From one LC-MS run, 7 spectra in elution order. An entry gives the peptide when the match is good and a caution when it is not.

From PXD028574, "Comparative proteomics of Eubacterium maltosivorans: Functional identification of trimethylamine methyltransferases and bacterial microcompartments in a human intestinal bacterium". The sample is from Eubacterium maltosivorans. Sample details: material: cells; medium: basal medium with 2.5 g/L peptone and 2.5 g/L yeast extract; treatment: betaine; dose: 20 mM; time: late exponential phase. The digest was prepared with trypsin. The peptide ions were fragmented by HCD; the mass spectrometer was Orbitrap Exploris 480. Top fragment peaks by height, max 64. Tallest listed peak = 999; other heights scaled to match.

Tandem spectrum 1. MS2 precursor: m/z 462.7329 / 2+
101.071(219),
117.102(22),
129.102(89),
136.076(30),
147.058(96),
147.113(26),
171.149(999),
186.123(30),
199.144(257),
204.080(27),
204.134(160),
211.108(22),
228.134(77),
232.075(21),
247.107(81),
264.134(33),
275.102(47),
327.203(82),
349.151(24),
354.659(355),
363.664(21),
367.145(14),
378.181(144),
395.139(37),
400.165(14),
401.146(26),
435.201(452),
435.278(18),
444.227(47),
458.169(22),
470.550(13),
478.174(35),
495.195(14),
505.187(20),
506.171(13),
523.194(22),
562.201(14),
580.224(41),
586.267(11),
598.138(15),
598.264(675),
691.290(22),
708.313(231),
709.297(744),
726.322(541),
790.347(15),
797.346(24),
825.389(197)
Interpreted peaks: 147.113 [y1 +K], 204.134 [y2 +G], 378.181 [y3 +C[Propionamide]], 435.201 [y4 +G], 598.264 [y5 +Y], 726.322 [y6 +Q], 363.664 [y6++], 825.389 [y7 +V], 199.144 [b2 +VV], 327.203 [b3 +Q], 129.102 [y1-H2O], 186.123 [y2-H2O], 709.297 [y6-NH3], 171.149 [a2], 204.080 [GC[Propionamide]-CO internal], 228.134 [VQ internal], 232.075 [GC[Propionamide] internal], 349.151 [QYG internal], 395.139 [YGC[Propionamide] internal], 523.194 [QYGC[Propionamide] internal], 101.071 [Q immonium], 136.076 [Y immonium]
Call: VVQYGC[Propionamide]GK
Estimated probability: 0.90
PTMs: propionamide on C6
Theoretical neutral mass: 923.4535 Da
Protein match: Dihydrodipicolinate reductase (CPZ25_000470, A0A4P9C3A1)
Order not shown by the fragments: none

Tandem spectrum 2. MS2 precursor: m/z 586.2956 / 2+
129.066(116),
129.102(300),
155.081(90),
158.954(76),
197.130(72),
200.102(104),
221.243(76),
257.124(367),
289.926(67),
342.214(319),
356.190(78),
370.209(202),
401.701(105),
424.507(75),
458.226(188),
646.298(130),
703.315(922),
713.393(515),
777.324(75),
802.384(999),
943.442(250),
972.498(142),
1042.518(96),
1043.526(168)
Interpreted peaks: 646.298 [y5], 703.315 [y6 +G], 802.384 [y7 +V], 401.701 [y7++], 972.498 [y9 +GI], 1043.526 [y10 +A], 129.066 [b2 +GA], 200.102 [b3 +A], 257.124 [b4 +G], 370.209 [b5 +I], 129.102 [y1-H2O], 342.214 [a5]
Call: GAAGIVGC[Propionamide]NNPK
Estimated probability: 0.70
Close rivals: something unlisted 0.30

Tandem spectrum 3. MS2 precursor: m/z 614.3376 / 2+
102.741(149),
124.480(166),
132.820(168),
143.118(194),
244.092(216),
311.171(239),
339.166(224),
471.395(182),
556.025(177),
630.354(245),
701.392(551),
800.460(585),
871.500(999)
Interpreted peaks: 630.354 [y5], 701.392 [y6 +A], 800.460 [y7 +V], 871.500 [y8 +A], 244.092 [b3 +EGG], 339.166 [b4-H2O]
Call: EGGIAVANEVIR
Estimated probability: 0.90
PTMs: none
Theoretical neutral mass: 1226.6619 Da
Protein match: Formate--tetrahydrofolate ligase (fhs, A0A4P9C900)
Order not shown by the fragments: E1-G3, N8-R12

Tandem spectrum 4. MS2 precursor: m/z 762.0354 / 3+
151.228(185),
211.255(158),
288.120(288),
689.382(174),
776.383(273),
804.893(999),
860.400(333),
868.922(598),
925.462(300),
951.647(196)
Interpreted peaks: 776.383 [y13++], 804.893 [y14++ +G], 868.922 [y15++ +Q], 925.462 [y16++ +L], 288.120 [b3 +SEA]
Call: SEAFLQGYSAQC[Propionamide]PMSRPGKR
Estimated probability: 0.30
Close rivals: something unlisted 0.70

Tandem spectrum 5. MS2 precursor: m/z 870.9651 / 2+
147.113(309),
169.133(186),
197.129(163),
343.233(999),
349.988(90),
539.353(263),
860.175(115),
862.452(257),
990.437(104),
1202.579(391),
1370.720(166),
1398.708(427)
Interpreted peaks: 147.113 [y1 +K], 343.233 [y3 +PV], 539.353 [y5 +PV], 990.437 [b9], 1202.579 [b11 +IV], 1398.708 [b13 +PV], 862.452 [precursor-NH3++], 169.133 [VP-CO internal], 197.129 [VP internal]
Call: QAAGRFDDEIVPVPVK
Estimated probability: 0.85
Close rivals: something unlisted 0.15
PTMs: none
Theoretical neutral mass: 1739.9206 Da
Protein match: Acetyl-CoA acetyltransferase (CPZ25_015195, A0A4V1GMA6)
Order not shown by the fragments: Q1-E9, I10-V11, P12-V13, P14-V15

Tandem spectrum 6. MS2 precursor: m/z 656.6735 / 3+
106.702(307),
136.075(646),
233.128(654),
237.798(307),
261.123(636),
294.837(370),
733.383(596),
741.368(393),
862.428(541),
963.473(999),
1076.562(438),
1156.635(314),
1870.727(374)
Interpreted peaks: 733.383 [y6], 862.428 [y7 +E], 963.473 [y8 +T], 1076.562 [y9 +I], 741.368 [y13++], 261.123 [b2 +PY], 233.128 [a2], 136.075 [Y immonium]
Call: PYLLNAGYITESDVEKR
Estimated probability: 0.90
PTMs: none
Theoretical neutral mass: 1967.0000 Da
Protein match: Glutamate--tRNA ligase (gltX, A0A4P9CEH4)
Order not shown by the fragments: P1-Y2, N5-Y8, S12-R17

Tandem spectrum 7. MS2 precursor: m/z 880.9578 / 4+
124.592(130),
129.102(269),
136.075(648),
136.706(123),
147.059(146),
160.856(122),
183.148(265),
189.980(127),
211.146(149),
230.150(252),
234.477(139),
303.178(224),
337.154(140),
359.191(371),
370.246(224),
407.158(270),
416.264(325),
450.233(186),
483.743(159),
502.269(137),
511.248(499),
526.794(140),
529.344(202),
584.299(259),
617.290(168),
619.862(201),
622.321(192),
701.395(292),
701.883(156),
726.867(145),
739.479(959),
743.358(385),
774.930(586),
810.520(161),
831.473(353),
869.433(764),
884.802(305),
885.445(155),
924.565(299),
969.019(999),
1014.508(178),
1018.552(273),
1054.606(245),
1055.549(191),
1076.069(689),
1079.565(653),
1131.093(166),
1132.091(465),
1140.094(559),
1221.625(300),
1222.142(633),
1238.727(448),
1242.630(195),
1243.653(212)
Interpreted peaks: 303.178 [y3 +AGR], 416.264 [y4 +I], 529.344 [y5 +I], 739.479 [y7 +PL], 370.246 [y7++], 810.520 [y8 +A], 924.565 [y9 +N], 1238.727 [y12 +GKE], 619.862 [y12++], 701.395 [y13++ +Y], 774.930 [y14++ +F], 831.473 [y15++ +I], 969.019 [y17++ +C[Propionamide]T], 1018.552 [y18++ +V], 1076.069 [y19++ +D], 1140.094 [y20++ +Q], 1221.625 [y21++ +Y], 884.802 [y23+++ +PL], 230.150 [b2 +TK], 359.191 [b3 +E], 584.299 [b6 +PGA], 869.433 [b9 +LGD], 483.743 [b10++ +P], 1079.565 [b11 +L], 1242.630 [b12 +Y], 743.358 [b14++ +QD], 1131.093 [y20-H2O++], 183.148 [PL-CO internal], 211.146 [PL internal], 407.158 [YQD internal], 502.269 [PLYQ internal], 511.248 [PGALGD internal], 617.290 [PLYQD internal], 136.075 [Y immonium]
Call: TKEPGALGDPLYQDVC[Propionamide]TIFYGKENAPLIIAGR
Estimated probability: 0.75
Close rivals: something unlisted 0.25